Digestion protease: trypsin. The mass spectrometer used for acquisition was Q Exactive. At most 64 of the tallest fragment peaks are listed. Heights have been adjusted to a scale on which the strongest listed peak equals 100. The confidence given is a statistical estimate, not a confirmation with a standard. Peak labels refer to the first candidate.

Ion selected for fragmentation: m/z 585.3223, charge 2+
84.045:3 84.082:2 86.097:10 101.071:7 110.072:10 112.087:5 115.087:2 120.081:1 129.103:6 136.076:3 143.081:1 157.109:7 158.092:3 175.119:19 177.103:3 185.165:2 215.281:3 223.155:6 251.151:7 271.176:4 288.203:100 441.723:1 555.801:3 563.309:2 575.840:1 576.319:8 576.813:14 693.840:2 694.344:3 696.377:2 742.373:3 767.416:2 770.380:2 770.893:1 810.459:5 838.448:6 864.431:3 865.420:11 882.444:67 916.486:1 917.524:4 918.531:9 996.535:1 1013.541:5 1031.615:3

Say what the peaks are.
175.119: y1 +R, 288.203: y2 +L, 916.486: y10, 1013.541: y11 +P, 696.377: b8, 767.416: b9 +A, 882.444: b10 +D, 441.723: b10^2, 157.109: y1-H2O, 158.092: y1-NH3, 271.176: y2-NH3, 864.431: b10-H2O, 865.420: b10-NH3, 576.319: precursor-H2O^2, 576.813: precursor-NH3^2, 86.097: immonium L/I, 112.087: immonium R-NH3

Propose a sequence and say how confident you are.
  RPGGTGGLADLR (high)

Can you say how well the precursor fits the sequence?
Using the theoretical m/z of 585.3229, one obtains an error of -1.0 ppm.

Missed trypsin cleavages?
No missed cleavages.